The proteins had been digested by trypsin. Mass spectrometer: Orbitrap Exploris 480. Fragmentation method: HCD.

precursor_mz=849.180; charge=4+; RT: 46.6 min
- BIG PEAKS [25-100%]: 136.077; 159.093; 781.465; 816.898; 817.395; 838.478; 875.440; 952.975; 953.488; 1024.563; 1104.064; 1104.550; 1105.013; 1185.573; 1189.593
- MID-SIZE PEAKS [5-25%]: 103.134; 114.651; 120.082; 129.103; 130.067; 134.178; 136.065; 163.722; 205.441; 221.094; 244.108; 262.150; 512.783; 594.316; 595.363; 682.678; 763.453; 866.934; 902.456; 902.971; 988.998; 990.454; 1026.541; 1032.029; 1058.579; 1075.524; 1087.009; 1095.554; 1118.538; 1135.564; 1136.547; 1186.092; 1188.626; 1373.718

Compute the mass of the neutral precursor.
3392.691 Da, the result of (m/z minus 1.00728) times 4.

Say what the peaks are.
{"875.440": "y9", "990.454": "y10", "1118.538": "y11", "1189.593": "y12", "1373.718": "y14", "866.934": "y17++", "902.456": "y18++", "952.975": "y19++", "1032.029": "y21++", "1075.524": "y22++", "1185.573": "y24++", "595.363": "b5", "781.465": "b7", "838.478": "b8", "1024.563": "b9", "512.783": "b9++", "594.316": "b10++", "953.488": "b18++", "129.103": "y1-H2O", "763.453": "b7-H2O", "221.094": "internal-YG", "244.108": "internal-GW", "136.077": "immonium Y", "159.093": "immonium W"}

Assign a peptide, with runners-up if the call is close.
RPELVSVGWYGSSATAMLDAIAKDPESAAAAMK (0.99)

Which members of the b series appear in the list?
b5, b7, b8, b9, b10 and b18.

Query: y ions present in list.
y9, y10, y11, y12, y14, y17, y18, y19, y21, y22 and y24.

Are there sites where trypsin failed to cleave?
1 left uncut: after K23.